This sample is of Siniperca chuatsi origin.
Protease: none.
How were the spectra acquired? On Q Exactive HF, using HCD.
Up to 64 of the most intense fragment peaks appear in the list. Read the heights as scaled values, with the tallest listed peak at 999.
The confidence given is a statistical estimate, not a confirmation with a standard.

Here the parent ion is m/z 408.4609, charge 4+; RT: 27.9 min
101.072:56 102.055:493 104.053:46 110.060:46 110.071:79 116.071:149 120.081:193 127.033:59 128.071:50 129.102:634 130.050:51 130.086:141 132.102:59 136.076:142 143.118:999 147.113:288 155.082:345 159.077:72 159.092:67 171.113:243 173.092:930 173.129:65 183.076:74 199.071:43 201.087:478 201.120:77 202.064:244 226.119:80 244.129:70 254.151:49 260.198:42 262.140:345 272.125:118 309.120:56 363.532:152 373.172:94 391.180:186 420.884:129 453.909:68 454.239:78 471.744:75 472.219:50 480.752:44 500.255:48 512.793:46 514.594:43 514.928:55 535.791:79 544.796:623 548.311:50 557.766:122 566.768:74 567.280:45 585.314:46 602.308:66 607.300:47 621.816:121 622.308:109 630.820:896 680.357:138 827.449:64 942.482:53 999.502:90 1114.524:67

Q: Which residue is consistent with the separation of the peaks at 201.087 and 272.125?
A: The peaks are 71.038 apart, matching alanine (A) with residue mass 71.037.

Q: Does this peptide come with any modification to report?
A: Negative.

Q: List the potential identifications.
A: AEAVGDWRKNIEDK (near certain, 99%)

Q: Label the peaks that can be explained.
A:
* 102.06 = immonium E
* 129.10 = y(1)-H2O
* 130.09 = y(1)-NH3
* 143.12 = AV-CO internal
* 147.11 = y(1)
* 159.09 = immonium W
* 171.11 = AV internal
* 173.09 = a(2)
* 183.08 = b(2)-H2O
* 201.09 = b(2)
* 244.13 = a(3)
* 262.14 = y(2)
* 272.13 = b(3)
* 363.53 = y(8)+++
* 373.17 = y(3)-H2O
* 391.18 = y(3)
* 420.88 = y(10)+++
* 453.91 = y(11)+++
* 454.24 = y(11)+++ isotope
* 535.79 = y(8)-H2O++
* 544.80 = y(8)++
* 602.31 = y(9)++
* 621.82 = y(10)-H2O++
* 622.31 = y(10)-NH3++
* 630.82 = y(10)++
* 680.36 = y(11)++

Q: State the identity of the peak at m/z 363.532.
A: m/z 363.532 is identified as y(8)+++, representing the last 8 residues (WRKNIEDK), charge 3+.

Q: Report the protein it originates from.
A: Troponin I (B9VJM2), residues 148 to 161.

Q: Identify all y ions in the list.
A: y1, y2, y3, y8, y9, y10 and y11.

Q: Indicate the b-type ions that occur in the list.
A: b2 and b3.